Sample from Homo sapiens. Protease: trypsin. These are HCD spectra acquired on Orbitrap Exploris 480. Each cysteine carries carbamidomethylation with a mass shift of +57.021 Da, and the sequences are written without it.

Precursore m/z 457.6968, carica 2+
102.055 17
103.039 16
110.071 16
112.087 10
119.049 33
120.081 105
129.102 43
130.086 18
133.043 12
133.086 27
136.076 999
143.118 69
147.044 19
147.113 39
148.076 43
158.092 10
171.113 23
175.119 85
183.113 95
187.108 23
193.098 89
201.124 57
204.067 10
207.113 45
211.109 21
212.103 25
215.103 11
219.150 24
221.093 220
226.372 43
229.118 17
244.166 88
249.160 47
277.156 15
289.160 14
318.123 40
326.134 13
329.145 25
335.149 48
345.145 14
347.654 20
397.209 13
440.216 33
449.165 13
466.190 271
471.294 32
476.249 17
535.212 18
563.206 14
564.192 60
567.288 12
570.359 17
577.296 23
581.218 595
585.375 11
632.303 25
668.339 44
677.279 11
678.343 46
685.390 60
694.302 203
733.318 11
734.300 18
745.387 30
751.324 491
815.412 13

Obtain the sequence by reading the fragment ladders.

Neutral precursor mass: 913.379 Da, from m/z 457.6968 at charge 2+.

y series, read from the C-terminus, beginning at water plus a proton (19.018):
y1 175.119: +156.101 = R
y2 335.149: +160.030 = C(+57.02)
y3 466.190: +131.041 = M
y4 581.218: +115.028 = maybe D
y5 694.302: +113.084 = L/I
y6 751.324: +57.022 = G
Step from the last y ion to MH+: 163.06 = Y

Putting the steps together: YGL(115.028 Da)MCR. This is not a full sequence. Read L as L or I.

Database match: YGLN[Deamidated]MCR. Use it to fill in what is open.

115.028 Da is N[Deamidated], whose residues add up to 115.027.
Peptide mass: 913.379 Da (calculated).

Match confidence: 99%
Marked peaks: 112.09 Imm-R-NH3; 133.04 Imm-C(cam); 136.08 Imm-Y; 143.12 internal GL-CO; 158.09 y(1)-NH3+; 171.11 internal GL; 175.12 y(1)+; 193.10 a(2)+; 201.12 internal LN[Deamidated]-CO; 221.09 b(2)+; 229.12 internal LN[Deamidated]; 318.12 y(2)-NH3+; 335.15 y(2)+; 347.65 y(5)++; 449.17 y(3)-NH3+; 466.19 y(3)+; 563.21 y(4)-H2O+; 564.19 y(4)-NH3+; 581.22 y(4)+; 677.28 y(5)-NH3+; 694.30 y(5)+; 734.30 y(6)-NH3+; 751.32 y(6)+